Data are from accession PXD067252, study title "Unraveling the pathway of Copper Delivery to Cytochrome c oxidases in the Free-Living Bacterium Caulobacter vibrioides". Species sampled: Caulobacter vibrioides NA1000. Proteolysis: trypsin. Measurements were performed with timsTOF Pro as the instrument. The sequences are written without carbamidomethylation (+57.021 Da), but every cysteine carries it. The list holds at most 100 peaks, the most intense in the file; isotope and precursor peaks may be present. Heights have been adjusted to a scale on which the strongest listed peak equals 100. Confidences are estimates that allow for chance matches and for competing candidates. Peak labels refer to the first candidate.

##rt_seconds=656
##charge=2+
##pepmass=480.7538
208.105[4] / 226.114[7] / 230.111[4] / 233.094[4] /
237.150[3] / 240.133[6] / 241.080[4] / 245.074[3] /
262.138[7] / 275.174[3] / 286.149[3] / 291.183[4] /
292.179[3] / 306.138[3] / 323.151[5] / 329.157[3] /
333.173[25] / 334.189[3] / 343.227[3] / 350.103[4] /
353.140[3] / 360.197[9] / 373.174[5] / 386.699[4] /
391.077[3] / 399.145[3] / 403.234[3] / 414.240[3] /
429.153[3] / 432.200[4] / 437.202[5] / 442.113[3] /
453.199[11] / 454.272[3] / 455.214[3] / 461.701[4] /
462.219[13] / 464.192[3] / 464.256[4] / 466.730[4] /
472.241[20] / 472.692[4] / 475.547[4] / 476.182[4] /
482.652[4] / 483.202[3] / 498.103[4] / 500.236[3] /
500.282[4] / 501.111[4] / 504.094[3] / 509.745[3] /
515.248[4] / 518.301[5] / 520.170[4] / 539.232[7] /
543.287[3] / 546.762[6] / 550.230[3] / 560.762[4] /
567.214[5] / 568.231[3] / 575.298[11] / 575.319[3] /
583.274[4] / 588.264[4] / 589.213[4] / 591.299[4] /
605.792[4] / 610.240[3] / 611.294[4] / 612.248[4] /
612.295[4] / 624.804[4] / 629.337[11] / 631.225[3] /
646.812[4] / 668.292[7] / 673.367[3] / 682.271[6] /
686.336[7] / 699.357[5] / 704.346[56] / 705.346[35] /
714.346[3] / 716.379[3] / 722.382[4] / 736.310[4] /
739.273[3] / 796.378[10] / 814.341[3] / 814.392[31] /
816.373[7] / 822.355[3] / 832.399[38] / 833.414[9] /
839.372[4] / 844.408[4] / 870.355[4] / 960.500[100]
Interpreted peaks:
240.133 → b2-NH3
262.138 → y2
333.173 → y3
462.219 → y4
472.241 → precursor-NH3++
575.298 → y5
611.294 → b5-NH3
686.336 → y6-H2O
699.357 → b6
704.346 → y6
705.346 → y6 iso1
796.378 → b7-H2O
814.392 → b7
832.399 → y7
960.500 → precursor
Suggested sequence: KQELEADK
Match probability: 99%
Runners-up: none in contention
Modifications: none; Share of listed intensity explained: 51%; Backbone bonds with an ion: 7 of 7; Protein match: Zinc metalloprotease (CCNA_00921, A0A0H3C6T5); Position in protein: 186-193; Neutral mass: 959.493 Da